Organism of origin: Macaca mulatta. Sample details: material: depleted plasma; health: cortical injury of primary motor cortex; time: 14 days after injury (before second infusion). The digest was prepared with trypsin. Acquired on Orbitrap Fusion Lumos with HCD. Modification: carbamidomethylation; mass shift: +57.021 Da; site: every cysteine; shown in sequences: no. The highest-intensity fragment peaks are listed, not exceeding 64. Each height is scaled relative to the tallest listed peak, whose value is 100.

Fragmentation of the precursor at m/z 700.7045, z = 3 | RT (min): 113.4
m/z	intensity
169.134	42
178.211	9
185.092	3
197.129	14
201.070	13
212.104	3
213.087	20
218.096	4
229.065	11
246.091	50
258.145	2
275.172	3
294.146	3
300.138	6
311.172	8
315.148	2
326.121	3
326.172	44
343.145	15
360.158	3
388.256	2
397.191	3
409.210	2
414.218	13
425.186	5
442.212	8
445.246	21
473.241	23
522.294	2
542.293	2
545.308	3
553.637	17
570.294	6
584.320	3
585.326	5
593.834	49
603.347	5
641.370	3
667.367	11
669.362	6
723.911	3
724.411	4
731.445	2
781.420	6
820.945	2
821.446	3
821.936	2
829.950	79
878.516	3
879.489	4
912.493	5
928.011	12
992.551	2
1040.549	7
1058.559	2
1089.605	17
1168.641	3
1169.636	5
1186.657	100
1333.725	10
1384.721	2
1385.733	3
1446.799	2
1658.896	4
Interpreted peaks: 169.134 [internal-PV-CO] | 185.092 [internal-PD-CO] | 197.129 [internal-PV] | 212.104 [internal-NP] | 213.087 [internal-PD] | 218.096 [a(2)] | 229.065 [b(2)-NH3] | 246.091 [b(2)] | 258.145 [y(2)-NH3] | 275.172 [y(2)] | 311.172 [internal-NPV] | 315.148 [a(3)] | 326.121 [b(3)-NH3] | 326.172 [internal-PDL] | 343.145 [b(3)] | 388.256 [y(3)] | 409.210 [internal-PVPD] | 414.218 [a(4)] | 425.186 [b(4)-NH3] | 442.212 [b(4)] | 473.241 [internal-PDLF] | 522.294 [internal-PVPDL] | 545.308 [y(9)^2+] | 570.294 [internal-PDLFP] | 584.320 [internal-PPNFK] | 593.834 [y(10)^2+] | 603.347 [y(5)] | 667.367 [y(11)^2+] | 669.362 [internal-PVPDLF] | 723.911 [y(12)^2+] | 724.411 [y(12)^2+ isotope] | 731.445 [y(6)] | 781.420 [y(13)^2+] | 820.945 [y(14)-H2O^2+] | 821.446 [y(14)-H2O^2+ isotope] | 829.950 [y(14)^2+] | 878.516 [y(7)] | 879.489 [y(15)^2+] | 928.011 [y(16)^2+] | 992.551 [y(8)] | 1089.605 [y(9)] | 1168.641 [y(10)-H2O] | 1169.636 [y(10)-NH3] | 1186.657 [y(10)] | 1333.725 [y(11)] | 1658.896 [y(14)]
Sequences that fit:
#1 MNPVPDLFPPNFKSQLQK (confidence 99%)
Molecular formula: C97H150N24O26S
Backbone bonds with an ion: 14 of 17
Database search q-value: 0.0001
Observed mass: 2099.092 Da
Residues whose order the peaks leave open: M1-N2, S14-Q15, Q17-K18